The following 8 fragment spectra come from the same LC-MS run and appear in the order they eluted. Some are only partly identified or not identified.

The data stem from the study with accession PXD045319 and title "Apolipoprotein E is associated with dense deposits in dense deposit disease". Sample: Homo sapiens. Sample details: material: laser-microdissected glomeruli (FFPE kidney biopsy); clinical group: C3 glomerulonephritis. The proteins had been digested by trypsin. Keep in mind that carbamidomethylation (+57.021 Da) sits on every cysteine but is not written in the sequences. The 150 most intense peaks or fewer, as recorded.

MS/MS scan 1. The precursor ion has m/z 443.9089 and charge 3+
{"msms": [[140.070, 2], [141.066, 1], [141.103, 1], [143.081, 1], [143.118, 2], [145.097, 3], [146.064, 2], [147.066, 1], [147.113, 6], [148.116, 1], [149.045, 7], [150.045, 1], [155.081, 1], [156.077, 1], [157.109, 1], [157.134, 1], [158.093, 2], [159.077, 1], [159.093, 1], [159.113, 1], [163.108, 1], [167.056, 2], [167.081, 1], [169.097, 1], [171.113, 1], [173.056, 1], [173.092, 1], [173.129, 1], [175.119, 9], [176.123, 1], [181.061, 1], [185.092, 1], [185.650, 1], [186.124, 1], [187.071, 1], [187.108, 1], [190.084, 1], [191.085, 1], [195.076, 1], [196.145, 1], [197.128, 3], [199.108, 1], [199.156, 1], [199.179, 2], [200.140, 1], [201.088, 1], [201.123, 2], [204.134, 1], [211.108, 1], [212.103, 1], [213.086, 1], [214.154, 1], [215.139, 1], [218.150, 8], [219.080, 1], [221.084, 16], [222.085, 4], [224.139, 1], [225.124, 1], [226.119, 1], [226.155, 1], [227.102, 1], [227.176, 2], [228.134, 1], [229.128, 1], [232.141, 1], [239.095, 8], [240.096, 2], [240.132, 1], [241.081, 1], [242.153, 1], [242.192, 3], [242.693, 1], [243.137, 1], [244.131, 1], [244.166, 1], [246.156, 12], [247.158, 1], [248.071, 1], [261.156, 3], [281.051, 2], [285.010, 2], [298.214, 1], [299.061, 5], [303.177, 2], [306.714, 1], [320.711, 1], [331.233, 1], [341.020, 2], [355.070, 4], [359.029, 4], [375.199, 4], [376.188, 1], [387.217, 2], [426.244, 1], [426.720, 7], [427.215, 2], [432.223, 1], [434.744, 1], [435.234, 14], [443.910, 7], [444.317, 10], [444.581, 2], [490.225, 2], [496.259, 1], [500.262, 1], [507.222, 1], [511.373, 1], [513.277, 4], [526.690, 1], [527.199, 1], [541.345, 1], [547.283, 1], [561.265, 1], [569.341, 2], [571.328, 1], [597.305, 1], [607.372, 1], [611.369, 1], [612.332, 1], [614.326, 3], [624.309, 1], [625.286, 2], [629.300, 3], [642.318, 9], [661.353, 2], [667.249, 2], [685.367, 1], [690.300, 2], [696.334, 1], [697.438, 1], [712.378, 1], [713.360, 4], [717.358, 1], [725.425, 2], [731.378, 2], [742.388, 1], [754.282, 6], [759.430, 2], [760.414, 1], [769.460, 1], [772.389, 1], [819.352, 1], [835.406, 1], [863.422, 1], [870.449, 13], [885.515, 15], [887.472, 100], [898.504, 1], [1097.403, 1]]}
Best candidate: RK(me)VLEEEEQR (30%); or R(me)KVLEEEEQR (5%)
Same sequence; the site is what is uncertain.
Assignments (best match):
| m/z | ion |
|---|---|
| 175.119 | y1 |
| 443.910 | precursor+++ |
| 303.177 | y2 |
| 158.093 | y1-NH3 |
| 690.300 | y5 |
| 769.460 | b6 |
| 819.352 | y6 |
| 432.223 | y3 |
| 561.265 | y4 |
| 320.711 | b5++ |
| 511.373 | b4 |
| 157.109 | y1-H2O |
| 176.123 | y1 iso1 |
| 898.504 | b7 |

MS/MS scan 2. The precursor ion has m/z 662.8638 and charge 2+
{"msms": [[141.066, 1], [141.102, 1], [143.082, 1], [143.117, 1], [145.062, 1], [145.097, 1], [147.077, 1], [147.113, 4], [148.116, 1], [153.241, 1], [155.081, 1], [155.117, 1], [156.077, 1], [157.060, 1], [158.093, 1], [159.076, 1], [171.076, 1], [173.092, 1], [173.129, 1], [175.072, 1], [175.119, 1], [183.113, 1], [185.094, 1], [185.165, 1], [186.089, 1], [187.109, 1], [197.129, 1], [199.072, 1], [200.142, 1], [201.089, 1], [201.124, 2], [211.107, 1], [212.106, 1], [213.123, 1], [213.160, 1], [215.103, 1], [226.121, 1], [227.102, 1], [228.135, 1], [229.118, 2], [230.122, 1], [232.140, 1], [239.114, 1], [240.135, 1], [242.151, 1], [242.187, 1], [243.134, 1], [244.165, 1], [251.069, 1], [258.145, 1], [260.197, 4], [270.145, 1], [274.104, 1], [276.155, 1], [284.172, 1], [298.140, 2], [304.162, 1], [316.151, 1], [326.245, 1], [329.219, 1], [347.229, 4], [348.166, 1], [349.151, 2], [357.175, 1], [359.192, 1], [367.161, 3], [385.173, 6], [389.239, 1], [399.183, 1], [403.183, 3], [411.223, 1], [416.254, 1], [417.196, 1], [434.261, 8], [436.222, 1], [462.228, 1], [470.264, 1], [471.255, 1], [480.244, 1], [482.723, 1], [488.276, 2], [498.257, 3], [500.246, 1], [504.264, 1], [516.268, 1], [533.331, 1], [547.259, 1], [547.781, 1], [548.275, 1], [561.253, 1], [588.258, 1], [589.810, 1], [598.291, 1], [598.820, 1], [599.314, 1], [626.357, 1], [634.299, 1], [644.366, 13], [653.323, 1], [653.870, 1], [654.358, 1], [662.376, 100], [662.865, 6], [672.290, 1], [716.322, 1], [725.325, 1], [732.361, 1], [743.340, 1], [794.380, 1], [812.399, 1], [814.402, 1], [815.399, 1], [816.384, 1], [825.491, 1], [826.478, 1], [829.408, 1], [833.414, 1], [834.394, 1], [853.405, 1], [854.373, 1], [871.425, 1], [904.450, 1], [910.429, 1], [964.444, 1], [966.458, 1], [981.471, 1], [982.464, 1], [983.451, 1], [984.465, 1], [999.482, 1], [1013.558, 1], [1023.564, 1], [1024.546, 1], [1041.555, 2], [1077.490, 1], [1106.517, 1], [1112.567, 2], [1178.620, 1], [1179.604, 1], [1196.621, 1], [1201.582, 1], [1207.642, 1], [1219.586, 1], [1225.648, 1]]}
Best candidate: VLLQGK(me)GDSEHK (90%)
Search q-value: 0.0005; Protein: Myosin-9 (MYH9, P35579); Protein's organism: Homo sapiens; Stretches of unproven order: G7-D8, S9-E10
Assignments:
| m/z | ion |
|---|---|
| 662.865 | precursor++ |
| 147.113 | y1 |
| 1041.555 | b10 |
| 1112.567 | y10 |
| 213.160 | b2 |
| 871.425 | y8 |
| 185.165 | a2 |
| 500.246 | y4 |
| 284.172 | y2 |
| 1225.648 | y11 |
| 654.358 | precursor-NH3++ |
| 982.464 | y9-NH3 |
| 825.491 | b8 |
| 999.482 | y9 |
| 1207.642 | y11-H2O |
| 589.810 | b11++ |
| 326.245 | b3 |
| 1178.620 | b11 |
| 436.222 | y8++ |
| 548.275 | y10-NH3++ |
| 672.290 | y6 |
| 853.405 | y8-H2O |
| 814.402 | y7 |
| 1013.558 | a10 |
| 547.781 | y10-H2O++ |
| 981.471 | y9-H2O |
| 1024.546 | b10-NH3 |
| 148.116 | y1 iso1 |

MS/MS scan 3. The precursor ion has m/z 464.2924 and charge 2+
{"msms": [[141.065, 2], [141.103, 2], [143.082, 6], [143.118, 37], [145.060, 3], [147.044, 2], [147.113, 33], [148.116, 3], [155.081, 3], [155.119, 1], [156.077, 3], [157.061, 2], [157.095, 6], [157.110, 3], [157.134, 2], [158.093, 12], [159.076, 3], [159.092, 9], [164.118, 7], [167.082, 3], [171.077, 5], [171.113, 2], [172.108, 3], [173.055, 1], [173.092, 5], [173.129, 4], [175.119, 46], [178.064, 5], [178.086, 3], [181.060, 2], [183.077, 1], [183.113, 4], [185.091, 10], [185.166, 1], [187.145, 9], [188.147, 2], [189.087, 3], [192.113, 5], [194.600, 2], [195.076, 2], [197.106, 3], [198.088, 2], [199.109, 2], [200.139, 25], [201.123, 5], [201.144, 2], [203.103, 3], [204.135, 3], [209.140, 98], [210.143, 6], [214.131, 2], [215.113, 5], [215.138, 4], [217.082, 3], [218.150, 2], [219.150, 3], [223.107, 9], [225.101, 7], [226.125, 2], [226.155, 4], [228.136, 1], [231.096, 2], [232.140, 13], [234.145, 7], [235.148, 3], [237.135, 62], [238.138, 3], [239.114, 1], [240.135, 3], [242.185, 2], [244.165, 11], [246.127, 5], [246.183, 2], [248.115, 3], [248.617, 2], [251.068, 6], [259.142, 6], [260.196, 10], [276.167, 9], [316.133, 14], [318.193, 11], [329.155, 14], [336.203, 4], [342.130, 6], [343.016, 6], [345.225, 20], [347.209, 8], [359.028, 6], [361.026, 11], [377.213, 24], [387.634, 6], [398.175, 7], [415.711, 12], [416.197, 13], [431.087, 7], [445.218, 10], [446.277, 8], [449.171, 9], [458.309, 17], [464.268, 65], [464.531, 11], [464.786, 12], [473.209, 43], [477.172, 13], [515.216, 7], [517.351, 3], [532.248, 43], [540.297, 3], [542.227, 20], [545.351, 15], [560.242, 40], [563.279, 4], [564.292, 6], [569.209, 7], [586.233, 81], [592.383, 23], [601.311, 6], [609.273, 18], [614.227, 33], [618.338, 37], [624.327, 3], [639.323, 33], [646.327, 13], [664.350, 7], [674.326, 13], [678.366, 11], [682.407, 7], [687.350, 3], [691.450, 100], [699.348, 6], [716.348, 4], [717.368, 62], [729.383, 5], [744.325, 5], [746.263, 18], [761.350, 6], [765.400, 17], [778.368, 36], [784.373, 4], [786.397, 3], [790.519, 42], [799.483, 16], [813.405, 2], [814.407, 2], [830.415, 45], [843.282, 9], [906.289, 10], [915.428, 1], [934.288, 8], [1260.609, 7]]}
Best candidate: HVVFGK(me)VK (85%)
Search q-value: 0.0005; Protein: Peptidyl-prolyl cis-trans isomerase A (PPIA, P62937); Protein's organism: Homo sapiens; Stretches of unproven order: F4-G5
Assignments:
| m/z | ion |
|---|---|
| 691.450 | y6 |
| 209.140 | a2 |
| 237.135 | b2 |
| 790.519 | y7 |
| 147.113 | y1 |
| 592.383 | y5 |
| 318.193 | b3-H2O |
| 347.209 | int FGK(me) |
| 446.277 | int VFGK(me) |
| 682.407 | b6 |
| 210.143 | a2 iso1 |
| 336.203 | b3 |
| 148.116 | y1 iso1 |
| 540.297 | b5 |
| 238.138 | b2 iso1 |
| 246.183 | y2 |

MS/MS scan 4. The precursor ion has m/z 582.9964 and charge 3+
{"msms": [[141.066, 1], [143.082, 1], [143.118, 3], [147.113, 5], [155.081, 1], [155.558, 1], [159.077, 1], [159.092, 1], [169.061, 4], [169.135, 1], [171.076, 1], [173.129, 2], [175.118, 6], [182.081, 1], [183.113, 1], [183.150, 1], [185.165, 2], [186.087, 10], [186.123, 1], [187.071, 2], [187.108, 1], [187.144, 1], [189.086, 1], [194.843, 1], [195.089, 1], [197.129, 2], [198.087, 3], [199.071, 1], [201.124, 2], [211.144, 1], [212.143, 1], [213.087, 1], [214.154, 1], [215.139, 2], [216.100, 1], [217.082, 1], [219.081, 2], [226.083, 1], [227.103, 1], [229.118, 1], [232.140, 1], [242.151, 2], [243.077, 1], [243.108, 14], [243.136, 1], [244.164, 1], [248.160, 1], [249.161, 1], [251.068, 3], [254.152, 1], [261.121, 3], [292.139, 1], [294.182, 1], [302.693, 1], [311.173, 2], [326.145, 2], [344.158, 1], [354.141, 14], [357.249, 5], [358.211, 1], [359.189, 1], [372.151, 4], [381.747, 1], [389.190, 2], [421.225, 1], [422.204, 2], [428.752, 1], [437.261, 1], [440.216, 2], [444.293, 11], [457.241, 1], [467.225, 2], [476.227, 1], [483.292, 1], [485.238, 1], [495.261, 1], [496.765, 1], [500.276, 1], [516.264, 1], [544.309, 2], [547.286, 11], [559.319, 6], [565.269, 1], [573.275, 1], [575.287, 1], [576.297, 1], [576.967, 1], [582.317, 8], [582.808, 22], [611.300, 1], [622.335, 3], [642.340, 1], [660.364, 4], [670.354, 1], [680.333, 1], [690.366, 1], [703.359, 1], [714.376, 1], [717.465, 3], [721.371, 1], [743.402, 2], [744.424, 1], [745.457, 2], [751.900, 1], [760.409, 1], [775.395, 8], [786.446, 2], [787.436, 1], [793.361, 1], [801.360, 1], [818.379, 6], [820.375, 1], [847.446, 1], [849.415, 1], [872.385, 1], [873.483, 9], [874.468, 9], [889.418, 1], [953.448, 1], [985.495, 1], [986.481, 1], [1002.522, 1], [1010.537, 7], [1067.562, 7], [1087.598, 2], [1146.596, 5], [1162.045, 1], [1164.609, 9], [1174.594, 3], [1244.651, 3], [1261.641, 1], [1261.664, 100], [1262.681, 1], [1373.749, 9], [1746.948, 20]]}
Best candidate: K(me)TKPYIQVDIGGGQTK (90%)
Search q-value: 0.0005; Protein: Endoplasmic reticulum chaperone BiP (HSPA5, P11021); Protein's organism: Homo sapiens; Stretches of unproven order: K1-T2, K3-I6, G11-Q14
Assignments:
| m/z | ion |
|---|---|
| 243.108 | int GGQ |
| 547.286 | y6 |
| 874.468 | y9 |
| 775.395 | y8 |
| 147.113 | y1 |
| 660.364 | y7 |
| 717.465 | a6 |
| 544.309 | b9++ |
| 1087.598 | b9 |
| 745.457 | b6 |
| 743.402 | y14-H2O++ |
| 985.495 | y10-NH3 |
| 248.160 | y2 |
| 1002.522 | y10 |
| 437.261 | b7++ |
| 244.164 | b2 |
| 358.211 | y3-H2O |
| 1261.641 | y12-NH3 |
| 344.158 | int GGQT |
| 359.189 | y3-NH3 |
| 428.752 | b7-NH3++ |
| 249.161 | y2 iso1 |

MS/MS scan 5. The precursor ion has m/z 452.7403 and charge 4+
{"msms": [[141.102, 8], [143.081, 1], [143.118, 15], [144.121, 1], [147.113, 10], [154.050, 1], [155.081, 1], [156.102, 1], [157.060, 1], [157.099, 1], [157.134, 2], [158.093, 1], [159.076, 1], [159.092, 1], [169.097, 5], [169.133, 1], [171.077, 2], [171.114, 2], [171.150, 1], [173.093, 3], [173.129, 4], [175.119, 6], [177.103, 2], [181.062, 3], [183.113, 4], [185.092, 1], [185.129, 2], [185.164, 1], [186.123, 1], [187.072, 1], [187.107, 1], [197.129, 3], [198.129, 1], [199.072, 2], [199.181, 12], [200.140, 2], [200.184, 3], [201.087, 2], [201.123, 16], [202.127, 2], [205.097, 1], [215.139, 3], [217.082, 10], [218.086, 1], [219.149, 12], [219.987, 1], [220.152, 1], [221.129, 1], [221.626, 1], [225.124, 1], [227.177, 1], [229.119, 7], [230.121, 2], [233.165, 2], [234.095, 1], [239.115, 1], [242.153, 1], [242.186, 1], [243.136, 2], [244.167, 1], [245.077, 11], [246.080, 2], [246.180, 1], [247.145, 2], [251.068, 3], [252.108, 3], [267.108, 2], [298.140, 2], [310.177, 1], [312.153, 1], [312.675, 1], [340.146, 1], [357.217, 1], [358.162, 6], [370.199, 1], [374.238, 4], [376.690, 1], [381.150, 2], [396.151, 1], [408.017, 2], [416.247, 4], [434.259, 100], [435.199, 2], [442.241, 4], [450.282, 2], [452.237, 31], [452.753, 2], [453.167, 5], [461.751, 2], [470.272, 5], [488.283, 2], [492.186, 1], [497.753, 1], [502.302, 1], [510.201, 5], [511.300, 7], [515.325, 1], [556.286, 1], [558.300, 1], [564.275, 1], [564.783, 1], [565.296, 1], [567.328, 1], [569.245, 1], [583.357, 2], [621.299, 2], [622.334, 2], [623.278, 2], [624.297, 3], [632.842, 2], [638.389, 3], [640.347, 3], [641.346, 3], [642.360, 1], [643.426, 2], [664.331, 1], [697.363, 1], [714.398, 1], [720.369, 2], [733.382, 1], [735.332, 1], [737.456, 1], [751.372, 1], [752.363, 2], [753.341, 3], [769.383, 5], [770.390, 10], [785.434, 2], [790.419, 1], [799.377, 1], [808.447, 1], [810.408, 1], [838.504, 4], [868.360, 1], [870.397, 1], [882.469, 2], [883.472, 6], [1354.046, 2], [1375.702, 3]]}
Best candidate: FVPAEMGTHTVSVK(me)YK (40%)
Assignments:
| m/z | ion |
|---|---|
| 219.149 | a2 |
| 147.113 | y1 |
| 838.504 | y7 |
| 1375.702 | y12-H2O |
| 638.389 | y5 |
| 247.145 | b2 |
| 632.842 | y11++ |
| 488.283 | y8++ |
| 220.152 | a2 iso1 |
| 737.456 | y6 |
| 310.177 | y2 |
| 567.328 | y10++ |
| 697.363 | y12++ |

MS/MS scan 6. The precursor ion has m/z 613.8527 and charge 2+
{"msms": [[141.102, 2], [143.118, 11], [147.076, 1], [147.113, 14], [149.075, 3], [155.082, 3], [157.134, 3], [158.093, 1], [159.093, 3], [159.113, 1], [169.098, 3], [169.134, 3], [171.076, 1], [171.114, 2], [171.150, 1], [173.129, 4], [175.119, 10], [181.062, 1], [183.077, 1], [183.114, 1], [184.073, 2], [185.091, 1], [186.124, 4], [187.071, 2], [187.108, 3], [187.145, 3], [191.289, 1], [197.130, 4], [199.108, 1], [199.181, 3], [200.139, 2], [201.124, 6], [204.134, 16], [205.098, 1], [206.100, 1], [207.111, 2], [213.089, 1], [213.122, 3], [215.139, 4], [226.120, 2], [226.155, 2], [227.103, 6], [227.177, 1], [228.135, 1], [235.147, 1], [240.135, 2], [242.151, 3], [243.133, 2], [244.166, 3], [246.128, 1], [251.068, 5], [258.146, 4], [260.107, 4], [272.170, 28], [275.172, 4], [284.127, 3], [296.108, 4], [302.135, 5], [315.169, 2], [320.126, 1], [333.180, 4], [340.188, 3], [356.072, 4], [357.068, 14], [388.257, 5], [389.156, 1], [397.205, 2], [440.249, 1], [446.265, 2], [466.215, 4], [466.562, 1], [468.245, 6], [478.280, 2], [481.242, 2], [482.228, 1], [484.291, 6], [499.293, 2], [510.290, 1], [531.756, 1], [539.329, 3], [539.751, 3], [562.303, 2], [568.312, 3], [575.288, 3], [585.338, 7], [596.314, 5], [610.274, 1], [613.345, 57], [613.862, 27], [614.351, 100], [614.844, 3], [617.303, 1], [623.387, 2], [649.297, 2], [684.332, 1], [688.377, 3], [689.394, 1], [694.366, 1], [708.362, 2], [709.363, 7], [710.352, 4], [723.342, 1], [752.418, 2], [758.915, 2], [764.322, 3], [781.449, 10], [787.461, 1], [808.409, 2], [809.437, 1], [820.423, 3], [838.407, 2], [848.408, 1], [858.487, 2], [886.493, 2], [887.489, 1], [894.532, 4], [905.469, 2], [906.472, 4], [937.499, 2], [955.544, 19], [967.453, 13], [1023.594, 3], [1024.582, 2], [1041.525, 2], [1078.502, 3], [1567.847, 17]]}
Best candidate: K(me)EPAVLELEGK (90%)
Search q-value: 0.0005; Protein: Adenylyl cyclase-associated protein 1 (CAP1, Q01518); Protein's organism: Homo sapiens; Stretches of unproven order: K1-E2, L6-E7
Assignments:
| m/z | ion |
|---|---|
| 955.544 | y9 |
| 204.134 | y2 |
| 147.113 | y1 |
| 781.449 | b7 |
| 333.180 | y3 |
| 894.532 | b8 |
| 186.124 | y2-H2O |
| 244.166 | a2 |
| 539.329 | b5 |
| 187.108 | y2-NH3 |
| 1023.594 | b9 |
| 688.377 | y6 |
| 478.280 | y9++ |
| 315.169 | y3-H2O |
| 446.265 | y4 |
| 858.487 | y8 |
| 440.249 | b4 |
| 787.461 | y7 |
| 510.290 | int PAVLE |

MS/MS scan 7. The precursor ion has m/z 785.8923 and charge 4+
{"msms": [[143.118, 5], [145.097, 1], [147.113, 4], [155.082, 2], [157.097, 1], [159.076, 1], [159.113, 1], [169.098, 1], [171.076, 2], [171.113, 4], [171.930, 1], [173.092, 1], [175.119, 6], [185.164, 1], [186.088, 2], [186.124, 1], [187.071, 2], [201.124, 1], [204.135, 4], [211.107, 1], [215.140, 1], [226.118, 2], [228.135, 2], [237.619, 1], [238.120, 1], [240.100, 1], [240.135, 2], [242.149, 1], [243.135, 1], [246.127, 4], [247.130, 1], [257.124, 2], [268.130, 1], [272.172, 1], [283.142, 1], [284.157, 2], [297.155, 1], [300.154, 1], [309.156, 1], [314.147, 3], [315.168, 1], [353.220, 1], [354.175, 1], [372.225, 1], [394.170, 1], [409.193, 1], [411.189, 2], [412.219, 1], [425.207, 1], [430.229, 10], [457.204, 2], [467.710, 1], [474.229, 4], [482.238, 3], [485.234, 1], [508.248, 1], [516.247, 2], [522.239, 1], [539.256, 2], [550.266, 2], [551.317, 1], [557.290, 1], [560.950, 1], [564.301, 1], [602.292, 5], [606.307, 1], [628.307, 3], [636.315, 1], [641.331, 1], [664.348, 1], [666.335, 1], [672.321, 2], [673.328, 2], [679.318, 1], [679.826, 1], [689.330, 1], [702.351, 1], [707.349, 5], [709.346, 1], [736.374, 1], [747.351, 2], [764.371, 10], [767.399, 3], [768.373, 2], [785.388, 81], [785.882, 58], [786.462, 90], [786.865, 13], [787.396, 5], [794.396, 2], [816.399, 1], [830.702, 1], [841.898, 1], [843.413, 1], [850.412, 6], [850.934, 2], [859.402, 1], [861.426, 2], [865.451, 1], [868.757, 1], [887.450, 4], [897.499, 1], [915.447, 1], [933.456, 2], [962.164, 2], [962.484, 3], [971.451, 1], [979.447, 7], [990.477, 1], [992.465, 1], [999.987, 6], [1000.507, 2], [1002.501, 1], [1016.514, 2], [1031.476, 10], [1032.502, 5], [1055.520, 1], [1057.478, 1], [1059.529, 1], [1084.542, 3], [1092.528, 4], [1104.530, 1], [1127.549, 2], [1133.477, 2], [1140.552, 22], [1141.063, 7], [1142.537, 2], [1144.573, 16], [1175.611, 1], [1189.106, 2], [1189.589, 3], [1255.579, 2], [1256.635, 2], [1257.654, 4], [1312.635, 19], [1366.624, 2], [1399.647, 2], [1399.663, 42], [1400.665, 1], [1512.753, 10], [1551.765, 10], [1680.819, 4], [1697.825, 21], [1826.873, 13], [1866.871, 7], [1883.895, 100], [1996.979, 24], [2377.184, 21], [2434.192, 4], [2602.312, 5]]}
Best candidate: GAQGPAGPAGPP(ox)GLIGEQGISGPRGSGGAAGAP(ox)GER (70%)
Assignments:
| m/z | ion |
|---|---|
| 1883.895 | y21 |
| 1399.663 | y16 |
| 1996.979 | y22 |
| 1140.552 | y25++ |
| 1697.825 | y19 |
| 2377.184 | y26 |
| 1312.635 | y15 |
| 1144.573 | b14 |
| 1826.873 | y20 |
| 1551.765 | y18-H2O |
| 764.371 | b10 |
| 1031.476 | b13 |
| 1512.753 | y17 |
| 1141.063 | y25++ iso1 |
| 1866.871 | y21-NH3 |
| 175.119 | y1 |
| 143.118 | int GL-CO |
| 707.349 | b9 |
| 2602.312 | y29 |
| 602.292 | y6 |
| 1257.654 | b15 |
| 2434.192 | y27 |
| 474.229 | y4 |
| 1680.819 | y19-NH3 |
| 171.113 | int GL |
| 314.147 | b4 |
| 482.238 | b6 |
| 628.307 | y14++ |
| 1127.549 | b14-NH3 |
| 747.351 | b10-NH3 |
| 226.118 | int GPA |
| 539.256 | b7 |
| 257.124 | b3 |
| 673.328 | y7 |
| 187.071 | int GE |
| 186.088 | int QG |
| 962.164 | y33+++ |
| 457.204 | y4-NH3 |
| 171.076 | int P(ox)G |
| 933.456 | y21-H2O++ |
| 861.426 | b11 |
| 1189.106 | y26++ |
| 155.082 | int GP |
| 736.374 | a10 |
| 283.142 | int QGP |
| 522.239 | b7-NH3 |
| 636.315 | b8 |
| 1055.520 | y23++ |
| 240.100 | b3-NH3 |
| 1400.665 | y16 iso1 |
| 268.130 | int GPP(ox) |
| 843.413 | b11-H2O |
| 394.170 | b5-NH3 |
| 201.124 | int IS |
| 666.335 | y22+++ |
| 169.098 | int PA |
| 990.477 | y22-NH3++ |
| 689.330 | b9-H2O |
| 297.155 | int AGPA |
| 551.317 | int PP(ox)GLIG |
| 354.175 | int AQGP |
| 300.154 | int IGE |
| 315.168 | int GISG |
| 211.107 | int PP(ox) |
| 237.619 | y4++ |
| 159.076 | int GE-CO |

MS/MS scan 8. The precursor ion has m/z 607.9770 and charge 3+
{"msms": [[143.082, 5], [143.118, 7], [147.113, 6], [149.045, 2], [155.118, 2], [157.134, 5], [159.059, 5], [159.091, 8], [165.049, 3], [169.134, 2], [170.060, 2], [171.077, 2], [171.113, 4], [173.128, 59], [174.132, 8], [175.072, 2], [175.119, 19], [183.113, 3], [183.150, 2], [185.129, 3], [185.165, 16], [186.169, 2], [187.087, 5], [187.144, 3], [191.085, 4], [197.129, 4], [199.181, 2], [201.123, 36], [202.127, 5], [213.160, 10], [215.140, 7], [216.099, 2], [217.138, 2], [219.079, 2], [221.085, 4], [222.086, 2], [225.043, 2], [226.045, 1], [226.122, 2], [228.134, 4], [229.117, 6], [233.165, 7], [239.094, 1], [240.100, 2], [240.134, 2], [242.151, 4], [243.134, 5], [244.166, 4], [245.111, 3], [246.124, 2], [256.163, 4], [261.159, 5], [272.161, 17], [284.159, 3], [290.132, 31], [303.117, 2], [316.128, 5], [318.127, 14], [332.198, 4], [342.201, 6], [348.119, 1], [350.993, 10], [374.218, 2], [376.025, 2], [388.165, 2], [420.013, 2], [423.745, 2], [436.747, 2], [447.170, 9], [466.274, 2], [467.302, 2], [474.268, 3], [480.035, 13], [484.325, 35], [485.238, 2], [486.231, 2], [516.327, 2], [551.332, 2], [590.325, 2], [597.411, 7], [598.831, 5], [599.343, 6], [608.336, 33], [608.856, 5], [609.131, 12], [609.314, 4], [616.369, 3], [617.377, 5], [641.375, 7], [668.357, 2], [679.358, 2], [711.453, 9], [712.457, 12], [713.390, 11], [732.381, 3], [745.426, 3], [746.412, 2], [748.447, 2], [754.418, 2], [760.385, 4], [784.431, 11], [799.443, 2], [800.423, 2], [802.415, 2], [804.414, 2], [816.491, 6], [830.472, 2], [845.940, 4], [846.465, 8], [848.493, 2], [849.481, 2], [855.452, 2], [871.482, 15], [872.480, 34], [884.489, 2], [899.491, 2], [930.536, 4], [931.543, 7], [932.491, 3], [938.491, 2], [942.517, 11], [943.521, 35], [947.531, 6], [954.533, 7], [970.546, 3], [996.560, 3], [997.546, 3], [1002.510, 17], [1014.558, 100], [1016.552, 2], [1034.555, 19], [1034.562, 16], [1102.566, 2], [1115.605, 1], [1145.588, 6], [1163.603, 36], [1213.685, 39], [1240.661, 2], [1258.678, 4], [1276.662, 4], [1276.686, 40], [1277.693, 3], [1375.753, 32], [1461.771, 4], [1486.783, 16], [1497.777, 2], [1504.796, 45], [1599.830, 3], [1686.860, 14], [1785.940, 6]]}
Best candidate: MWEVLESTTQTK(me)AQR (85%)
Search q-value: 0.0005; Protein: Spectrin beta chain, non-erythrocytic 1 (SPTBN1, Q01082); Protein's organism: Homo sapiens; Stretches of unproven order: A13-Q14
Assignments:
| m/z | ion |
|---|---|
| 1504.796 | y13 |
| 1276.686 | y11 |
| 1163.603 | y10 |
| 1375.753 | y12 |
| 290.132 | a2 |
| 175.119 | y1 |
| 1486.783 | y13-H2O |
| 1034.562 | y9 |
| 318.127 | b2 |
| 447.170 | b3 |
| 159.091 | imm(W) |
| 947.531 | y8 |
| 1145.588 | y10-H2O |
| 342.201 | int EVL |
| 617.377 | y5 |
| 1258.678 | y11-H2O |
| 845.940 | y14++ |
| 745.426 | y6 |
| 1277.693 | y11 iso1 |
| 474.268 | y8++ |
| 374.218 | y3 |
| 1016.552 | y9-H2O |
| 423.745 | y7++ |
| 516.327 | y4 |